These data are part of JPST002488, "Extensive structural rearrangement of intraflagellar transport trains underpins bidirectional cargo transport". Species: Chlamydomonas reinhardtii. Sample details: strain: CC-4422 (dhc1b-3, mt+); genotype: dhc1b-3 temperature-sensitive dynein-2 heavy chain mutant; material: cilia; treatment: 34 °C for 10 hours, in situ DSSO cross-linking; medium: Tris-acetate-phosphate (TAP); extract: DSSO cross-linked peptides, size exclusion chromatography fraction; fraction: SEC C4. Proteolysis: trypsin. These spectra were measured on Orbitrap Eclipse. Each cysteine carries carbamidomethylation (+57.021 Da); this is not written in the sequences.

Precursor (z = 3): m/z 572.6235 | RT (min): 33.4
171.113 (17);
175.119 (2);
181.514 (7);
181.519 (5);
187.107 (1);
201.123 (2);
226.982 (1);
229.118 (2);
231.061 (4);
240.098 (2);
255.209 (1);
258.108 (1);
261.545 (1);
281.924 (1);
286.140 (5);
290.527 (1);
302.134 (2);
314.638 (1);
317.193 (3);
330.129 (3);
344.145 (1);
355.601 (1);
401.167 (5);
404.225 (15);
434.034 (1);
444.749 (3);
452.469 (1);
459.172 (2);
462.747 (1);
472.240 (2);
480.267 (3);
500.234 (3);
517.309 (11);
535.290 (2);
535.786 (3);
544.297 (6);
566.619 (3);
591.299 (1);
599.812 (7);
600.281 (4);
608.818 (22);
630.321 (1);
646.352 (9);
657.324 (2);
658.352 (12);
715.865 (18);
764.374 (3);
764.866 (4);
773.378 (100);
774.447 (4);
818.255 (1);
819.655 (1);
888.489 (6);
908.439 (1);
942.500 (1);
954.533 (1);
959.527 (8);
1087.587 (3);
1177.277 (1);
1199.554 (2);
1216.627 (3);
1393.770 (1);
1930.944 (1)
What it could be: {"GLDDVEQANKELSAAR": "99%"}
Modified residues: none
Matched intensity: 89%
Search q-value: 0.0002
Protein match: AAA+ ATPase domain-containing protein (CHLRE_02g107050v5, A0A2K3E2P7)
Protein positions: 853-868
Residues whose order the peaks leave open: G1-L2
Peak annotations: 171.11 [b2]; 175.12 [y1]; 201.12 [LS internal]; 229.12 [LD internal]; 231.06 [DD internal]; 240.10 [EQ-18 internal]; 258.11 [EQ internal]; 286.14 [b3]; 317.19 [y3]; 330.13 [DDV internal]; 344.15 [LDD internal]; 401.17 [b4]; 404.23 [y4]; 444.75 [y8(2+)]; 459.17 [DDVE internal]; 472.24 [a5]; 480.27 [y9(2+)]; 500.23 [b5]; 517.31 [y5]; 535.29 [y10-18(2+)]; 535.79 [y10-17(2+)]; 544.30 [y10(2+)]; 566.62 [parent-18(3+)]; 599.81 [y11-18(2+)]; 600.28 [b11(2+)]; 608.82 [y11(2+)]; 646.35 [y6]; 658.35 [y12(2+)]; 715.87 [y13(2+)]; 764.37 [y14-18(2+)]; 764.87 [y14-17(2+)]; 773.38 [y14(2+)]; 774.45 [y7]; 888.49 [y8]; 942.50 [y9-17]; 959.53 [y9]; 1087.59 [y10]; 1199.55 [b11]; 1216.63 [y11]